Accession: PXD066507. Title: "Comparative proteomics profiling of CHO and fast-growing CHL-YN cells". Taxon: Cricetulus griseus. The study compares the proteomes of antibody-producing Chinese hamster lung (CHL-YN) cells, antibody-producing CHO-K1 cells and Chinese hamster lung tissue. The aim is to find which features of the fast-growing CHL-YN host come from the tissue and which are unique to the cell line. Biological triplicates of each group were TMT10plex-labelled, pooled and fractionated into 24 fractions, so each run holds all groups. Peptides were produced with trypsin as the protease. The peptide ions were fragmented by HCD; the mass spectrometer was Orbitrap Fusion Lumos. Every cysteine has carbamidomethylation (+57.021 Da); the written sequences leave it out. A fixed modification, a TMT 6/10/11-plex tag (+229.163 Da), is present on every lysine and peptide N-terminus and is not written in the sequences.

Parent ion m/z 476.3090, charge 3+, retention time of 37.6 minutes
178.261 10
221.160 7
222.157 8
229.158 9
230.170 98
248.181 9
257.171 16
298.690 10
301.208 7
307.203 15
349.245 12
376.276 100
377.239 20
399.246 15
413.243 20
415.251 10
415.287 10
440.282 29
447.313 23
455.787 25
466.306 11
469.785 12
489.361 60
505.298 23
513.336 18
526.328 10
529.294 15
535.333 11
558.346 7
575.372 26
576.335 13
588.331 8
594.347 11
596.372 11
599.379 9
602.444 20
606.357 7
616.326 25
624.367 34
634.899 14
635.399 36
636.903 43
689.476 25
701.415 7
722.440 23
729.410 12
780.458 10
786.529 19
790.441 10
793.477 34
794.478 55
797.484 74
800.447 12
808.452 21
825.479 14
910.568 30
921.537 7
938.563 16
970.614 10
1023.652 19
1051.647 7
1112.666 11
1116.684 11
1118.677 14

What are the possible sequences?
ARPSPSIIK
Reliability: near certain

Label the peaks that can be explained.
376.276 y1; 230.170 cleaved tag; 797.484 a6; 489.361 y2; 624.367 b4-NH3; 910.568 a7; 440.282 b2-NH3; 689.476 y4; 808.452 b6-NH3; 413.243 b6++; 602.444 y3; 1023.652 a8; 786.529 y5; 938.563 b7; 825.479 b6; 469.785 b7++; 970.614 y7; 526.328 b8++; 229.158 b2++; 301.208 b1; 1051.647 b8; 921.537 b7-NH3
Probably co-isolated: GQNSLALHK, charge 3, m/z 475.96; its peaks: 415.251 b2; 513.336 y2; 529.294 b3; 616.326 b4; 729.410 b5; 800.447 b6